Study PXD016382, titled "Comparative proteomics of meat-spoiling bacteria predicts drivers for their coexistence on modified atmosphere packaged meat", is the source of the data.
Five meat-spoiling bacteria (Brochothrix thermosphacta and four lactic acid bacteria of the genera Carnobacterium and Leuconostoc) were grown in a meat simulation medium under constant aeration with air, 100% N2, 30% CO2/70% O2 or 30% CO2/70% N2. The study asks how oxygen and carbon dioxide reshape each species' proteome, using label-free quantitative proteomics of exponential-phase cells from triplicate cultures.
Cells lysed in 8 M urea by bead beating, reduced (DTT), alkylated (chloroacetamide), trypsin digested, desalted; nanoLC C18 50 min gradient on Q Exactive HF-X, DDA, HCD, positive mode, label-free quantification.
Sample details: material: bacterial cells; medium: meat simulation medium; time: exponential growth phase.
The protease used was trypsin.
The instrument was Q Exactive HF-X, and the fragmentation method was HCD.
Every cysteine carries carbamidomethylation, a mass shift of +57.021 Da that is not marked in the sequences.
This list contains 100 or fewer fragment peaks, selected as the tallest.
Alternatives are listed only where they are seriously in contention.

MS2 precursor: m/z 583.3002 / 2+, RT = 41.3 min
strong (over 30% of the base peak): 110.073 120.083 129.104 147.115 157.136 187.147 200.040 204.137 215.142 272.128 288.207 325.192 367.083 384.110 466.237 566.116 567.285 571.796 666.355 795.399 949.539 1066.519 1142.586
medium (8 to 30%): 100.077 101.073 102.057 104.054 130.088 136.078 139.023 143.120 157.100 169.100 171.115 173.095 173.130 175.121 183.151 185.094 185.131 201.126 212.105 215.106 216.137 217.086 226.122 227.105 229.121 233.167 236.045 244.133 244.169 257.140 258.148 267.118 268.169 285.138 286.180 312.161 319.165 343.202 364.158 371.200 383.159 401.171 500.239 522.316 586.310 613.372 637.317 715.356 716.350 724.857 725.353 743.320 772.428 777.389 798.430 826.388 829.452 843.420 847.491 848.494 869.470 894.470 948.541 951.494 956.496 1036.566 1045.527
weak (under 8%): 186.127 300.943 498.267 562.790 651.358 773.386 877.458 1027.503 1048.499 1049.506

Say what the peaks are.
- 147.115: y1
- 204.137: y2
- 319.165: y3
- 466.237: y4
- 567.285: y5
- 666.355: y6
- 795.399: y7
- 894.470: y8
- 951.494: y9
- 1066.519: y10
- 215.106: b2
- 272.128: b3
- 371.200: b4
- 500.239: b5
- 129.104: y1-H2O
- 130.088: y1-NH3
- 186.127: y2-H2O
- 777.389: y7-H2O
- 244.133: a3
- 343.202: a4
- 364.158: internal-TFD
- 401.171: internal-N(deam)GVE
- 102.057: immonium E
- 120.083: immonium F

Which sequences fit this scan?
#1 VN(deam)GVEVTFDGK (almost certain)

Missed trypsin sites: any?
Missed cleavages: none.

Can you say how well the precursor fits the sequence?
Calc. m/z 583.2904, error +16.8 ppm.